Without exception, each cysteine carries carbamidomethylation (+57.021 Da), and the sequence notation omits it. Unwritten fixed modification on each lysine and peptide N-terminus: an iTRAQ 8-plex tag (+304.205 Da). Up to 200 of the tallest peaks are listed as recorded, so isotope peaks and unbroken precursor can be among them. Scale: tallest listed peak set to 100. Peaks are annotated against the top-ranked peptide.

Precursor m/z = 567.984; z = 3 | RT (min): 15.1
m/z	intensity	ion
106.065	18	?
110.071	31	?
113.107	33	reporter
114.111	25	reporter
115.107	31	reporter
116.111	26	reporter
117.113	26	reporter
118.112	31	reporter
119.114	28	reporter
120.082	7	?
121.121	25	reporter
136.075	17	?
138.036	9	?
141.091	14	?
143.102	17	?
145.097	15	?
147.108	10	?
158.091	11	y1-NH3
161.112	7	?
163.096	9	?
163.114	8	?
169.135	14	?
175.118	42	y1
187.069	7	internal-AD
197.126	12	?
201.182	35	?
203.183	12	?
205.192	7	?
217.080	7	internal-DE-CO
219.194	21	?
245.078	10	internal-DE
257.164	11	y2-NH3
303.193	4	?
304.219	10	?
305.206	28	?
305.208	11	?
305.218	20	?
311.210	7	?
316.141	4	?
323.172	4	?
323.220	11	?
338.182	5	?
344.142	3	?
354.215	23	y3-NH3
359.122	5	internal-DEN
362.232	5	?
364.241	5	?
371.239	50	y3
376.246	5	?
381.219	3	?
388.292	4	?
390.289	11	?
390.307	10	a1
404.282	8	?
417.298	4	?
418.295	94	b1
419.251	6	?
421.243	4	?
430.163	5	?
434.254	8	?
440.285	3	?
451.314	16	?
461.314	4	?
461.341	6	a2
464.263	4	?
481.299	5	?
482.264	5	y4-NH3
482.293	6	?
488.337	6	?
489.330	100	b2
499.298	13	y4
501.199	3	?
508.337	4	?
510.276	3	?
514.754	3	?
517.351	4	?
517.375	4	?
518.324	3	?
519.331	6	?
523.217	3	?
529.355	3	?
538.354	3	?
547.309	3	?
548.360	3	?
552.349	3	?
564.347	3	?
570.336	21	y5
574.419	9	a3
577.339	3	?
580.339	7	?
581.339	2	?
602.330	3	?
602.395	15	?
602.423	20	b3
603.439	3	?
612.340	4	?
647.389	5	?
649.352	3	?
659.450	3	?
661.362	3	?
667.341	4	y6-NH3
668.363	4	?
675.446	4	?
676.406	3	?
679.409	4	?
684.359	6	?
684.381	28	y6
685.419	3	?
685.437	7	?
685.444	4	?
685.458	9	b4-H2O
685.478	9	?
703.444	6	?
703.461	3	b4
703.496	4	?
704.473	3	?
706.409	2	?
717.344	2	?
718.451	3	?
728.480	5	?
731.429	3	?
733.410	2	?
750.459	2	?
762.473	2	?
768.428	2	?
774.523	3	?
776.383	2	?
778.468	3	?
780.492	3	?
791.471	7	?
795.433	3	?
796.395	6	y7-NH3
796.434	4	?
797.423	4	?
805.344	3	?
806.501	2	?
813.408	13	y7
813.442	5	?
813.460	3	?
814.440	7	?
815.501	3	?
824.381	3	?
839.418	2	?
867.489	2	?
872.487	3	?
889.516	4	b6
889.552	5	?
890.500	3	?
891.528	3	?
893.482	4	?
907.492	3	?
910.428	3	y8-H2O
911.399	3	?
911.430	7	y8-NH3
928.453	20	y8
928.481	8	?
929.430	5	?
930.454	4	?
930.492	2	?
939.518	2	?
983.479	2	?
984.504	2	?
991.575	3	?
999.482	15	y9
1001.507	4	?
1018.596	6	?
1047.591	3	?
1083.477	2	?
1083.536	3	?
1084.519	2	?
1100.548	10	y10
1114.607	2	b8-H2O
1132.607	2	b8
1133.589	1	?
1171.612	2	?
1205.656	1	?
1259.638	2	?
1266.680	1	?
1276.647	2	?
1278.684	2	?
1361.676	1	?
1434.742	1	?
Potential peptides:
* IALTADENAQPVR | 99%
Theoretical neutral mass: 1700.9364 Da; Bond coverage: 11 of 12; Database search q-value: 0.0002; Neutral mass: 1700.930 Da; Stretches of unproven order: P11-V12

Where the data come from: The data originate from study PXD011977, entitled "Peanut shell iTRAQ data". In terms of species, the sample is from Arachis hypogaea. Sample details: run type: fraction series; material: shell; extract: high-pH reversed-phase peptide fraction; itraq channels: mixed treatment conditions. The proteins underwent trypsin digestion. The instrument in this experiment was TripleTOF 5600.